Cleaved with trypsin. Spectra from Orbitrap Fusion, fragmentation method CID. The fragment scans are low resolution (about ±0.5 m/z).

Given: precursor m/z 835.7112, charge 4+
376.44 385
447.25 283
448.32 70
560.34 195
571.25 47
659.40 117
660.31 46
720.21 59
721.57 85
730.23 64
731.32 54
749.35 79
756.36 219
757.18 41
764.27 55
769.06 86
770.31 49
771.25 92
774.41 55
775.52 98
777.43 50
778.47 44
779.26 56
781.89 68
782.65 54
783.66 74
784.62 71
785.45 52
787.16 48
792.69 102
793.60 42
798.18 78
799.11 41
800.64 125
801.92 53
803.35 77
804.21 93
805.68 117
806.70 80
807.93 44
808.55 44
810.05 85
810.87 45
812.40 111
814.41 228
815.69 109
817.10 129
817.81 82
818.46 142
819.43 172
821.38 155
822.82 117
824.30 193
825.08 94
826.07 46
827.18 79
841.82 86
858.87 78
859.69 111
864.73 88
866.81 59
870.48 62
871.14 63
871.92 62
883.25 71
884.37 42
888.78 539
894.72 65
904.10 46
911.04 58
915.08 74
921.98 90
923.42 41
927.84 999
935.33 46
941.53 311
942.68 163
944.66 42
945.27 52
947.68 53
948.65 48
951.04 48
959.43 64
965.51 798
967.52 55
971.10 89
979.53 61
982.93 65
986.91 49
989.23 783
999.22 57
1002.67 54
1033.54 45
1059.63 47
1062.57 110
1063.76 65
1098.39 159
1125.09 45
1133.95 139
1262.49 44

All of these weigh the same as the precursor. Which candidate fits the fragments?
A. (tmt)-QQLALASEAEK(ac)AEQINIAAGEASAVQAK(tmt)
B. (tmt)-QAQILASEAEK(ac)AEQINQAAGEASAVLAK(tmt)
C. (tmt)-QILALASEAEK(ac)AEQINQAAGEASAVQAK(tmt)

Option B.

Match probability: 0.99
Fragment assignments: y2 = 447.25, y2 M+1 = 448.32, y3 = 560.34, y4 = 659.40, y4 M+1 = 660.31, b12++ = 756.36, y21+++ = 800.64, b13++ = 821.38, y7-H2O = 870.48, y16++ = 915.08, b7 or b15++ = 941.53, b17++ = 1062.57, b18++ = 1098.39, b19++ = 1133.95